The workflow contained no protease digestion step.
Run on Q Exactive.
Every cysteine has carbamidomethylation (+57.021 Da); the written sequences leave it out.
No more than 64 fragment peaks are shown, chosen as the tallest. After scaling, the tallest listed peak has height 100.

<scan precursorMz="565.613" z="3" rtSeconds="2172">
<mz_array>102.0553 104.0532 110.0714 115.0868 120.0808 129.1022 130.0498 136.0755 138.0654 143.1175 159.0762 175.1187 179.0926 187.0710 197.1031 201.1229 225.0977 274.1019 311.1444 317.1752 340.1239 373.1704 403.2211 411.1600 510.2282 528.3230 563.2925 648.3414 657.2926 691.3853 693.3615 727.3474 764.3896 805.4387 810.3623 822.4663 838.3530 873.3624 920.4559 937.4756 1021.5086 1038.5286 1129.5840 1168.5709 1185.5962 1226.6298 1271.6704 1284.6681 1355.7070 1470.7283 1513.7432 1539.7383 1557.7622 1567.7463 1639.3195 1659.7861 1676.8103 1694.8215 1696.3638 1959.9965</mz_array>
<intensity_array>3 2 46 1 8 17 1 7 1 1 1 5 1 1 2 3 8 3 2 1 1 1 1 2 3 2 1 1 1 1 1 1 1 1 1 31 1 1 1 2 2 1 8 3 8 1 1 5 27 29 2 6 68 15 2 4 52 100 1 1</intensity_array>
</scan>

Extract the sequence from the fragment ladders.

The precursor at m/z 565.613 with charge 3+ has a neutral mass of 1693.817 Da.

The y ions, taken from the C-terminus, build up from water plus a proton (19.018):
y1 175.1187: +156.1009 = R
y? 937.4756: +762.3569 = an unassigned stretch
y? 1038.5286: +101.0530 = T
y? 1185.5962: +147.0676 = F
y? 1284.6681: +99.0719 = V
y? 1355.7070: +71.0389 = A
y? 1470.7283: +115.0213 = D
y? 1557.7622: +87.0339 = S
MH+ - last y ion: 137.06 = H

b series | from N-terminus | start H+ (1.007):
b2 225.0977: +224.0904 = a mass that would fit H + S
b3 340.1239: +115.0262 = D
b4 411.1600: +71.0361 = A
b5 510.2282: +99.0682 = V
b6 657.2926: +147.0644 = F
b8 873.3624: +216.0698 = a mass that would fit D + T, or E + S

Joining the ladders at b 873.3624 and y 937.4756: 115.01 = D
Joining the ladders at b 873.3624 and y 175.1187: 647.35 = an unassigned stretch

Together the steps give HSDAVFTD[647.35 Da]R, with each open stretch written as its mass.

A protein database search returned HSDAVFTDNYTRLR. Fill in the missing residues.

647.35: NYTRL, 647.339 by calculation
Its calculated mass is 1693.817 Da, and the precursor gives 1693.817.

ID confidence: almost certain, 99%
Peak identities:
* 110.0714 = H immonium
* 120.0808 = F immonium
* 136.0755 = Y immonium
* 159.0762 = internal DA-CO
* 175.1187 = y1
* 187.0710 = internal DA
* 197.1031 = a2
* 225.0977 = b2
* 274.1019 = internal SDA
* 340.1239 = b3
* 373.1704 = internal SDAV
* 403.2211 = y6-NH3^2
* 411.1600 = b4
* 510.2282 = b5
* 528.3230 = y4-NH3
* 657.2926 = b6
* 691.3853 = y5-NH3
* 727.3474 = y12-NH3^2
* 805.4387 = y6-NH3
* 873.3624 = b8
* 920.4559 = y7-NH3
* 937.4756 = y7
* 1021.5086 = y8-NH3
* 1038.5286 = y8
* 1168.5709 = y9-NH3
* 1185.5962 = y9
* 1284.6681 = y10
* 1355.7070 = y11
* 1470.7283 = y12
* 1539.7383 = y13-H2O
* 1557.7622 = y13
* 1694.8215 = p